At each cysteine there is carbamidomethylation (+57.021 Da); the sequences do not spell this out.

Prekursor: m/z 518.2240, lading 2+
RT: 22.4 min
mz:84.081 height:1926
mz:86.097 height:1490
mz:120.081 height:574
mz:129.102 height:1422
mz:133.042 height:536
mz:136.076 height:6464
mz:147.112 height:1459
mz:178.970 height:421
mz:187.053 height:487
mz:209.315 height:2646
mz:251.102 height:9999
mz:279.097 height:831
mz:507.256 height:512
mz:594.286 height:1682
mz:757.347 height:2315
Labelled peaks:
y1 +K 147.112
y4 +SCL 507.256
y5 +S 594.286
y6 +Y 757.347
b2 +DY 279.097
y1-H2O 129.102
a2 251.102
immonium K-NH3 84.081
immonium L/I 86.097
immonium C(cam) 133.042
immonium Y 136.076
Candidates: {"DYYSSCLK": "99%"}
Mods: only the fixed ones
Precursor mass error: -4.3 ppm
Explained intensity: 87%
Bond coverage: 4 of 7
From protein: Neprilysin (A0A646QFK0)
Location: 126-133
Neutral mass: 1034.433 Da
Residues whose order the peaks leave open: D1-Y2, S5-L7

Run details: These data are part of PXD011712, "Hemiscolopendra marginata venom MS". The sample material stems from Hemiscolopendra marginata. The protease here was trypsin. The experiment used Q Exactive as its mass spectrometer.